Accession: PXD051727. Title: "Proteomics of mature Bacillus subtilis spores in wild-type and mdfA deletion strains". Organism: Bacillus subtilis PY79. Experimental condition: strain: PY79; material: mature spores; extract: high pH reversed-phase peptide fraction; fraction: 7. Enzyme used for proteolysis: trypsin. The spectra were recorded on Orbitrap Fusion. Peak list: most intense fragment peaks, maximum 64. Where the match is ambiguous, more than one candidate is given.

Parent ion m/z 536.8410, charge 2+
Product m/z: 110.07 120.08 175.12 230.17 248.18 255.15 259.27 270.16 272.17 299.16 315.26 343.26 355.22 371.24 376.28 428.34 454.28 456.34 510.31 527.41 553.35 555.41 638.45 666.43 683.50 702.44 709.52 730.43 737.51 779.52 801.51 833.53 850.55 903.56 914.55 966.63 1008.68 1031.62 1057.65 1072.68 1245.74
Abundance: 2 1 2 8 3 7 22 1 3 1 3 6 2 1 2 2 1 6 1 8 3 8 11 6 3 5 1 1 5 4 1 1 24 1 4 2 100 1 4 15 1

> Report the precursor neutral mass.
1071.667 Da, found by subtracting 1.00728 from the m/z and multiplying the difference by 2.

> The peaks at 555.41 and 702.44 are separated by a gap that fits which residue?
The observed gap, 147.03, agrees with the residue mass of methionine (M) with oxidation, 147.04.

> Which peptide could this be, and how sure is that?
1. (tmt)-LIVM(ox)VPR - confident, 99%

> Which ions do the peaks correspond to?
  175.12 y1
  230.17 intact tag
  255.15 y2-NH3
  272.17 y2
  315.26 a1
  343.26 b1
  371.24 y3
  428.34 a2
  454.28 y4-CH4SO
  456.34 b2
  527.41 a3
  553.35 y5-CH4SO
  555.41 b3
  638.45 b4-CH4SO
  666.43 y6-CH4SO
  702.44 b4
  730.43 y6
  737.51 b5-CH4SO
  801.51 b5
  1072.68 prec